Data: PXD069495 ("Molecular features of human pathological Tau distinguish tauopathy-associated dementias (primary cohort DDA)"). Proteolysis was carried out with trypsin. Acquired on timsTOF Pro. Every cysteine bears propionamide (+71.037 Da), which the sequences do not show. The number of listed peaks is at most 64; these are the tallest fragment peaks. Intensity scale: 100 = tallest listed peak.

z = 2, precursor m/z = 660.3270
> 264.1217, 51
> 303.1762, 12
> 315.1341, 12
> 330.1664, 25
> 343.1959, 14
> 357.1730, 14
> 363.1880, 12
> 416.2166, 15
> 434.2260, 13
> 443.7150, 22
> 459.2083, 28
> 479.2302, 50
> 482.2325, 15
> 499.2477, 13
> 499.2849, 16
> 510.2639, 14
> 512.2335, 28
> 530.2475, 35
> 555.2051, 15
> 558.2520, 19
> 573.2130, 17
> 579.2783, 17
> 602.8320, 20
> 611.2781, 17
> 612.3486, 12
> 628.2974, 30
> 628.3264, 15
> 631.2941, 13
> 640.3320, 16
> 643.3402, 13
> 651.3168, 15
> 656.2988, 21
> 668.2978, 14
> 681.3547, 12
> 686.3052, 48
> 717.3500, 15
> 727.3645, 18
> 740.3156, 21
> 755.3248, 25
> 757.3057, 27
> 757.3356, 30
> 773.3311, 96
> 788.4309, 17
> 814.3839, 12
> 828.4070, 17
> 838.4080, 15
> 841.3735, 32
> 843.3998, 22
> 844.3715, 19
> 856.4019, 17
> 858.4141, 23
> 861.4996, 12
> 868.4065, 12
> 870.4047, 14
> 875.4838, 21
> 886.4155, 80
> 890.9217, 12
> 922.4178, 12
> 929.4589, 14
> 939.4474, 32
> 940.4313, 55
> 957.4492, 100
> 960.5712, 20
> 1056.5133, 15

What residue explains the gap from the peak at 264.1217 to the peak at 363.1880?
Gap of 99.0663 observed, consistent with residue mass 99.0684 for valine (V).

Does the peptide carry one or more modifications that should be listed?
None.

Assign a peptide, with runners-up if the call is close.
1. TVEEAENIAVTSG, 0.99

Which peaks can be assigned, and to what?
264.1217: y3
363.1880: y4
434.2260: y5
330.1664: b3
459.2083: b4
530.2475: b5
773.3311: b7
886.4155: b8
957.4492: b9
1056.5133: b10
416.2166: y5-H2O
643.3402: y7-H2O
512.2335: b5-H2O
755.3248: b7-H2O
868.4065: b8-H2O
939.4474: b9-H2O
940.4313: b9-NH3
929.4589: a9
651.3168: precursor-H2O²⁺

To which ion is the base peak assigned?
Ion: b9. m/z: 957.4492. Corresponds to the first 9 residues (TVEEAENIA), charge 1+.

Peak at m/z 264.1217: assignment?
The peak at m/z 264.1217 comes from y3, that is, the last 3 residues (TSG), charge 1+.

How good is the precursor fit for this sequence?
The m/z should be 660.3199 in theory, so the error is +10.8 ppm.